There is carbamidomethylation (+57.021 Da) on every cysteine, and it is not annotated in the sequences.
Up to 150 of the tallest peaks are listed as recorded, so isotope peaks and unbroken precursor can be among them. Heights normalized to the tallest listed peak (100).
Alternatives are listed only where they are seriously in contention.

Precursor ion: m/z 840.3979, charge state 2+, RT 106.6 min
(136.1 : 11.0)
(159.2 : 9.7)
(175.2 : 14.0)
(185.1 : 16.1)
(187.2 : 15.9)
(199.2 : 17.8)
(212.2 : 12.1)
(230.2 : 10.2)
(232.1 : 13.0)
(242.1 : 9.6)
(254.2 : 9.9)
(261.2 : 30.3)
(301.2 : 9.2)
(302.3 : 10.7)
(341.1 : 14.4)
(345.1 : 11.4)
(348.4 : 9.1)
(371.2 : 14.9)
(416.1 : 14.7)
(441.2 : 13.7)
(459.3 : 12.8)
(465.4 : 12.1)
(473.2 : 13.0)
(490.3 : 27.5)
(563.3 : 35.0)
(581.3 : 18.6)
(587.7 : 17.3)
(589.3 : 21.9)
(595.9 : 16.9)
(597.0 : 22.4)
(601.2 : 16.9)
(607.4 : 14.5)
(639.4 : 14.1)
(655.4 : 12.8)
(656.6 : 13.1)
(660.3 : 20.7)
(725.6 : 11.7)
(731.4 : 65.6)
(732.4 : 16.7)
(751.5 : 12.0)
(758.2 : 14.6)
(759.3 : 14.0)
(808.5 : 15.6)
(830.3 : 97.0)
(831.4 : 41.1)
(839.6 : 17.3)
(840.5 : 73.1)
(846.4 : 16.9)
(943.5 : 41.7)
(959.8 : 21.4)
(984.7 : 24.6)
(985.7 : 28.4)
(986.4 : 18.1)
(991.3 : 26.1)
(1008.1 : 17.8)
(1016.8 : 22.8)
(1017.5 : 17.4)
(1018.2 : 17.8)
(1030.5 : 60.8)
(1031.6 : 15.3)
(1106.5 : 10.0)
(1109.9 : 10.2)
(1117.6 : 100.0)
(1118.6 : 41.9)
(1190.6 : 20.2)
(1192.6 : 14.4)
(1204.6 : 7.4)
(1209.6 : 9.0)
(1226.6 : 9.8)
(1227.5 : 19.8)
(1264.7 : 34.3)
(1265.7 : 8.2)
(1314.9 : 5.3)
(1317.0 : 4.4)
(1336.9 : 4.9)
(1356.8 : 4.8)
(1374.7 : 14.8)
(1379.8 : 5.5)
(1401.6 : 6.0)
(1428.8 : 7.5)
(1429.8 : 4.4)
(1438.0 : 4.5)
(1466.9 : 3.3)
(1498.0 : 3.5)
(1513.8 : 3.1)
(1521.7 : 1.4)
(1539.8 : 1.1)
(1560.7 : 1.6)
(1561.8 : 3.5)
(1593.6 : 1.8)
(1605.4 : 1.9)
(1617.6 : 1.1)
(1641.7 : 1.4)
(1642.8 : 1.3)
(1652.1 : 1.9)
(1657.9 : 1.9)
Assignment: ADDNFSSIVAAVEEGR
Confidence: 0.99
Other candidates: none in contention
Modified residues: none
Intensity explained: 41%
Bonds covered: 11 of 15
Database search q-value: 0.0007
Observed mass: 1678.781 Da
Peptide ends: one end was not made by the enzyme
Stretches of unproven order: A1-N4
Ion assignments:
1117.6	y11
830.3	y8
731.4	y7
1030.5	y10
1118.6	y11 M+1
943.5	y9
563.3	b5
1264.7	y12
490.3	y4
589.3	y5
660.3	y6
1190.6	b12
732.4	y7 M+1
1031.6	y10 M+1
416.1	b4
175.2	y1
232.1	y2
473.2	y4-NH3
159.2	a2
1265.7	y12 M+1

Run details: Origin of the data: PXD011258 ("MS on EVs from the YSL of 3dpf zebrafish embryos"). The sample material stems from Danio rerio. The sample: material: extracellular vesicles. Digestion enzyme: trypsin. Fragmentation was carried out by HCD, with LTQ Orbitrap as the instrument. Fragment masses are of low resolution, good to about 0.5 m/z.